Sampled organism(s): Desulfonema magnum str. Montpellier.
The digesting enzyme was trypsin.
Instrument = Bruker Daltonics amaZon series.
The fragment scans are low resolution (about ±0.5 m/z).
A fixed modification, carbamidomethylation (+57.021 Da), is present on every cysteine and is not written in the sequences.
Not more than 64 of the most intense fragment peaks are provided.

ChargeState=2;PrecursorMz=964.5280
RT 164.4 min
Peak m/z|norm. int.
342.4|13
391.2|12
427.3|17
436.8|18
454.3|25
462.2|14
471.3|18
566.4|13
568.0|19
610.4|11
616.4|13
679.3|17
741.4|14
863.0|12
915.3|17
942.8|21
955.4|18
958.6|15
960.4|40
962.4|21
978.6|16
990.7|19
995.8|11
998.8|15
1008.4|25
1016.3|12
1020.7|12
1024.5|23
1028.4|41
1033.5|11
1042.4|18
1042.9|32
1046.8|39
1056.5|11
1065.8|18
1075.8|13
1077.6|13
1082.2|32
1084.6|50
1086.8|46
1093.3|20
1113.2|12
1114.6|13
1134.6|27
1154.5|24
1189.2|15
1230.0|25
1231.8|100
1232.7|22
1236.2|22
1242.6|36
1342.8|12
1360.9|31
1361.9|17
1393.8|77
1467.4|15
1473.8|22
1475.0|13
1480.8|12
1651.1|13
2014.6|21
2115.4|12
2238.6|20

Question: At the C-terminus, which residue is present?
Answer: Lysine, i.e. K.

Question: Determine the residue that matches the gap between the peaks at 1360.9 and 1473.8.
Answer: Difference 112.9, in line with leucine or isoleucine (L/I) (residue mass 113.1).

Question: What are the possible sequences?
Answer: LLDILEPTQQTVDALMK (very high, 99%)

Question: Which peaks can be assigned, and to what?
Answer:
y3 391.2
y4 462.2
y9 1033.5
y10 1134.6
y10^2 568.0
y11 1231.8
y11^2 616.4
y12 1360.9
y13 1473.8
b3 342.4
b15 1651.1
y12-H2O 1342.8
b6-H2O 679.3
a4 427.3
precursor-H2O^2 955.4
y11 isotope 1232.7
y12 isotope 1361.9

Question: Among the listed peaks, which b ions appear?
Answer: b3 and b15.

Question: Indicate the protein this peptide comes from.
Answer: Small ribosomal subunit protein uS10 (rpsJ, A0A975BH77), residues 73 to 89.

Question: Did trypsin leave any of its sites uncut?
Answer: Missed cleavages: none.

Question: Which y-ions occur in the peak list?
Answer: y3, y4, y9, y10, y11, y12 and y13.